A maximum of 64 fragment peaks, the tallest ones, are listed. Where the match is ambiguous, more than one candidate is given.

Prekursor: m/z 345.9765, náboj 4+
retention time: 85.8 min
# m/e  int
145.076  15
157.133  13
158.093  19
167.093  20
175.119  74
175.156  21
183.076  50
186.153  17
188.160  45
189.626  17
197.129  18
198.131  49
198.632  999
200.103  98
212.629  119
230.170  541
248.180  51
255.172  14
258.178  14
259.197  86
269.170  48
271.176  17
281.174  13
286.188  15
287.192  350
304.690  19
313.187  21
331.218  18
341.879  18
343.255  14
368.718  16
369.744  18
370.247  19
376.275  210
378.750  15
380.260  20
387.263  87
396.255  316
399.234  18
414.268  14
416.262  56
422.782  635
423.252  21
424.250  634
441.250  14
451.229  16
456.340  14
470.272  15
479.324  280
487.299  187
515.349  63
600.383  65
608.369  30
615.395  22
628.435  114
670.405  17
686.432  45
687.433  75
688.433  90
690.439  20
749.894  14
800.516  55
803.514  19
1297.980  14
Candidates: {"(+229.16)-GHLAQLRK(+229.16)": 0.99}
PTMs: a TMT 6/10/11-plex tag on the N-terminus and a TMT 6/10/11-plex tag on K8
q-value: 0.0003
Source protein: Actin filament-associated protein 1-like 2 (AFAP1L2, Q8N4X5)
What each peak is:
internal AQ	200.103
b2(2+)	212.629
intact tag	230.170
y2-NH3(2+)	258.178
a1	259.197
b3(2+)	269.170
b1	287.192
b4(2+)	304.690
internal LAQ	313.187
b5(2+)	368.718
y1	376.275
y4-NH3(2+)	378.750
y4(2+)	387.263
a2	396.255
y5-NH3(2+)	414.268
y5(2+)	422.782
b2	424.250
y6(2+)	479.324
y2-NH3	515.349
b4	608.369
y3-NH3	628.435

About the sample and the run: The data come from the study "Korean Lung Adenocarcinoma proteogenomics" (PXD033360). Origin (species): Homo sapiens. Recorded for this sample: material: lung tissue; clinical group: never-smoker lung adenocarcinoma without EGFR or ALK alteration; extract: tryptic peptides, high-pH reversed-phase fraction, global proteome; fraction: 20. The peptides come from proteins digested with trypsin. Instrument: Q Exactive (fragmentation by HCD).